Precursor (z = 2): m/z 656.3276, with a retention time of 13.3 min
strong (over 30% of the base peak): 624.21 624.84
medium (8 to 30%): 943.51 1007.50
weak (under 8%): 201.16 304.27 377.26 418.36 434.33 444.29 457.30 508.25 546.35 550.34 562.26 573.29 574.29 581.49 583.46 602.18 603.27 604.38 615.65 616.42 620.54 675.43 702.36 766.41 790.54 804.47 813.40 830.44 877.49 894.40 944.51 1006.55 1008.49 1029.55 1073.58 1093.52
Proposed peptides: {"[iTRAQ8plex]-LQEEGM[Oxidation]ER": "90%"}
Modifications: an iTRAQ 8-plex tag on the N-terminus and oxidation on M6
Chemical formula: C46[13C]7H90N15[15N]O20S
Theoretical neutral mass: 1310.6443 Da
Precursor mass error: -2.8 ppm
Explained intensity: 15%
Backbone bonds with an ion: 5 of 7
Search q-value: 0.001
From protein: E3 ubiquitin-protein ligase LRSAM1 (Lrsam1, A0A8I6AEY5)
Location: 565-572
Observed mass: 1310.641 Da
Fragment ions: y2 304.27 | b1 418.36 | y4 508.25 | b2 546.35 | b3 675.43 | y6 766.41 | b4 804.47 | y7 894.40 | b6 1008.49

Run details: Biological source: Rattus rattus. Recorded for this sample: material: INS-1E insulinoma cells; strain: INS-1E. Protein digestion was performed with trypsin. MS2 spectra: CID, acquired on LTQ Orbitrap Velos. Expect fragment mass errors of up to 0.5 m/z.